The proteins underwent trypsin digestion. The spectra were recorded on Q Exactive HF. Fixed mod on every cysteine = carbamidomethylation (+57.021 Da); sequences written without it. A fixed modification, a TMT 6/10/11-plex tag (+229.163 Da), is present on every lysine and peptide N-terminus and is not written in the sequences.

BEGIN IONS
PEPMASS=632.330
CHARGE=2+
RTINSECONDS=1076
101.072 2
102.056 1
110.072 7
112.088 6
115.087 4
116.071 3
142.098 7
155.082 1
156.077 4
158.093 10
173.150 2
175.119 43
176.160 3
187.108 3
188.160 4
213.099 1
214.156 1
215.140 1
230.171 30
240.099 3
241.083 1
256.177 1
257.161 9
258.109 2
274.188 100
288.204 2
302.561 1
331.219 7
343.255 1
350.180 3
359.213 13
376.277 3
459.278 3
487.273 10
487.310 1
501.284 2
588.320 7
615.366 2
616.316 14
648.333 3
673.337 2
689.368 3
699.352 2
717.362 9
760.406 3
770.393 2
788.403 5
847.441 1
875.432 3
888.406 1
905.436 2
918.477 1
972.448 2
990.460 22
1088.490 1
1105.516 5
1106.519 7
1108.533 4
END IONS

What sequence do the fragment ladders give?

The 2+ precursor ion, m/z 632.330, has neutral mass 1262.645 Da.

y series, read from the C-terminus, beginning at water plus a proton (19.018):
y1 175.119: +156.101 = R
y2 274.188: +99.069 = V
y 648.333: +374.145 = a stretch that the mass alone does not identify
y 905.436: +257.103 = a gap, perhaps A + W, or C(+57.02) + P, or E + Q
The last y ion falls 358.22 short of MH+, which corresponds to E with the terminal +229.16

b series, read from the N-terminus, starting from a proton (1.007):
b1 359.213: +358.206 = E with the terminal +229.16
b2 487.273: +128.060 = Q
b3 616.316: +129.043 = E
b4 717.362: +101.046 = T
b5 788.403: +71.041 = A
b6 875.432: +87.029 = S
b7 990.460: +115.028 = D
What is left from the last b ion to MH+ less water: 255.18 = a gap, perhaps R + V

The peptide comes out as EQETASDVR, calculated mass 1262.631 Da.

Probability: 0.90
Peak identities: {"175.12": "y1", "274.19": "y2", "648.33": "y6", "905.44": "y8", "359.21": "b1", "487.27": "b2", "616.32": "b3", "717.36": "b4", "788.40": "b5", "875.43": "b6", "990.46": "b7", "158.09": "y1-NH3", "256.18": "y2-H2O", "257.16": "y2-NH3", "888.41": "y8-NH3", "699.35": "b4-H2O", "770.39": "b5-H2O", "972.45": "b7-H2O", "331.22": "a1", "459.28": "a2", "588.32": "a3", "689.37": "a4", "760.41": "a5", "847.44": "a6", "240.10": "int(QE-H2O)", "258.11": "int(QE)", "101.07": "imm Q", "102.06": "imm E", "112.09": "imm R-NH3", "230.17": "whole tag"}